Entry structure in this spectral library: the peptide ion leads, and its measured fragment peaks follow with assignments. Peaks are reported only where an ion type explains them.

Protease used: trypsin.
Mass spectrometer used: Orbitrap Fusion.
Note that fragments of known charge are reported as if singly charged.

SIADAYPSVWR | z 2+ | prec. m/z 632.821
  136.076:27.3 <imm Y>
  159.092:5.3 <imm W>
  173.129:100.0 <a2+>
  175.120:9.0 <y1+>
  187.072:3.4 <internal AD>
  187.110:2.0 <internal SV>
  201.123:32.1 <b2+>
  258.109:7.4 <internal ADA>
  272.162:1.9 <b3+>
  344.172:2.7 <y2-NH3+>
  361.202:1.7 <y2+>
  369.178:4.6 <b4-H2O+>
  440.217:3.8 <b5-H2O+>
  644.353:54.1 <y5+>
  807.423:14.4 <y6+>
  878.450:21.5 <y7+>
  993.483:14.8 <y8+>
  1064.520:36.5 <y9+>
Confidence: secure, 99%